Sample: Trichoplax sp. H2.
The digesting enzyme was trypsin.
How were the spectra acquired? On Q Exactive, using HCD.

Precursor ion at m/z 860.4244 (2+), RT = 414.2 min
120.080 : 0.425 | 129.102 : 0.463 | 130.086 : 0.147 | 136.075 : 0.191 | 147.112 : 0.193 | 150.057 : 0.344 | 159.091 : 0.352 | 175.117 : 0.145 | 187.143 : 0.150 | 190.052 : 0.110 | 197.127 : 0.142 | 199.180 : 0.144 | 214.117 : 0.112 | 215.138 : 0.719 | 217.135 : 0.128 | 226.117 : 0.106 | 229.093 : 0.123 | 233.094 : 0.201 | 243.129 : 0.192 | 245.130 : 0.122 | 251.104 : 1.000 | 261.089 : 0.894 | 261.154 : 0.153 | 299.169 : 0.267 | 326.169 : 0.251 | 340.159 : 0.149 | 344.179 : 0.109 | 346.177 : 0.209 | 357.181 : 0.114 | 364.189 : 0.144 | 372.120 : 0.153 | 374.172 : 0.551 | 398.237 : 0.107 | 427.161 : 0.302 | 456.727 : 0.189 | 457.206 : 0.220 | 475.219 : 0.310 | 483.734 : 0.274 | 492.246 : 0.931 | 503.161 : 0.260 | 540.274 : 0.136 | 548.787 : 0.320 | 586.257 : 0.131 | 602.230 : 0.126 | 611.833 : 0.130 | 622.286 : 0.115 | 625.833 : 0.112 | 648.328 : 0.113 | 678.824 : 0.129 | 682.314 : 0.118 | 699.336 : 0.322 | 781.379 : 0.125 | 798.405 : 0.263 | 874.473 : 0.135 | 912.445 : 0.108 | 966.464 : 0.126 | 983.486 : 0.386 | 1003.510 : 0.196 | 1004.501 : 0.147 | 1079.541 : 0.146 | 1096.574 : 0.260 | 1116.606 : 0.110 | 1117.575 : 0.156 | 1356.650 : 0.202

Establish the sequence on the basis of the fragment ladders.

The precursor m/z of 860.4244 at charge 2+ translates to a neutral mass of 1718.834 Da.

Series: y; read from: C-terminus; start: water plus a proton (19.018):
y1 150.057: +131.039 = M
y2 251.104: +101.047 = T
y3 364.189: +113.085 = L/I
What is left from the last y ion to MH+: 1355.65 = a gap (residues unknown)

b ions in order from the N-terminus, measured from a proton (1.007):
b2 229.093: +228.086 = a gap that could be M + P, or N + N
b3 357.181: +128.088 = K
b5 586.257: +229.076 = a gap that could be D + N
b6 699.336: +113.079 = L/I
b7 798.405: +99.069 = V
b8 912.445: +114.040 = N
b9 983.486: +71.041 = A
b10 1096.574: +113.088 = L/I
b12 1356.650: +260.076 = a gap that could be E + M
MH+ minus water minus the last b ion: 345.18 = a gap (residues unknown)

Partial sequence: [228.086]K[229.076]LVNAL[260.076]LTM. Any L could be I.

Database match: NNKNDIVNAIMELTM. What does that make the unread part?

228.086 Da is NN, whose residues add up to 228.086.
229.076 Da is ND, whose residues add up to 229.070.
260.076 Da is ME, whose residues add up to 260.083.
Total: 1718.833 Da calculated, 1718.834 Da from the precursor.

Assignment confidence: 99%
Marked peaks:
m/z 150.057: y1
m/z 187.143: LT-CO internal
m/z 197.127: LT-H2O internal
m/z 214.117: VN internal
m/z 215.138: LT internal
m/z 217.135: IM-CO internal
m/z 229.093: b2
m/z 233.094: y2-H2O
m/z 245.130: IM internal
m/z 251.104: y2
m/z 261.089: ME internal
m/z 299.169: NAI internal
m/z 326.169: ELT-H2O internal
m/z 340.159: b3-NH3
m/z 344.179: ELT internal
m/z 346.177: y3-H2O
m/z 357.181: b3
m/z 364.189: y3
m/z 374.172: IME internal
m/z 398.237: IVNA internal
m/z 456.727: b8++
m/z 475.219: y4-H2O
m/z 483.734: b9-NH3++
m/z 492.246: b9++
m/z 540.274: b10-NH3++
m/z 548.787: b10++
m/z 586.257: b5
m/z 678.824: b12++
m/z 682.314: b6-NH3
m/z 699.336: b6
m/z 781.379: b7-NH3
m/z 798.405: b7
m/z 912.445: b8
m/z 966.464: b9-NH3
m/z 983.486: b9
m/z 1079.541: b10-NH3
m/z 1096.574: b10
m/z 1356.650: b12